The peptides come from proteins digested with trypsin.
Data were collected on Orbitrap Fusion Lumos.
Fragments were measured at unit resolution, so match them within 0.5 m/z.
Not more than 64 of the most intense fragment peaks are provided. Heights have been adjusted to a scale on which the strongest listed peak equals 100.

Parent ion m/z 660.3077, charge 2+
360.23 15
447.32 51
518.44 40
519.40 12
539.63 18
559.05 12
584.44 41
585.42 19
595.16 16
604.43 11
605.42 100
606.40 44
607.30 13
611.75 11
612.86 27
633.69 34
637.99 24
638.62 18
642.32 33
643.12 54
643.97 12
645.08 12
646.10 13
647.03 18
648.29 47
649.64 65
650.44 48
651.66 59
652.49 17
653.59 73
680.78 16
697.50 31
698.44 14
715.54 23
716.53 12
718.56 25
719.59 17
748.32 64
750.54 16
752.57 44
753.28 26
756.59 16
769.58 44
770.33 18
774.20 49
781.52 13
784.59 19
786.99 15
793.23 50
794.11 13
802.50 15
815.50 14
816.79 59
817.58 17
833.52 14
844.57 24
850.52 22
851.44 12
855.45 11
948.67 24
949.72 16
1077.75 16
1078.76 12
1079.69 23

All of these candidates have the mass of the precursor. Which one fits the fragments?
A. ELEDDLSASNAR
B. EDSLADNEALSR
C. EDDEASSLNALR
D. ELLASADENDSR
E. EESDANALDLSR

A. Tally of matched b and y ions: 11 for A, 0 for B, 2 for C, 4 for D and 1 for E.

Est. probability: 0.99
Peak annotations: 447.32 = y4, 518.44 = y5, 605.42 = y6, 718.56 = y7, 833.52 = y8, 948.67 = y9, 1077.75 = y10, 539.63 = y10++, 715.54 = b6, 802.50 = b7, 815.50 = y8-H2O, 584.44 = b5-H2O, 855.45 = b8-H2O, 651.66 = p-H2O++, 519.40 = y5 isotope, 585.42 = b5-H2O isotope, 606.40 = y6 isotope, 716.53 = b6 isotope, 949.72 = y9 isotope, 1078.76 = y10 isotope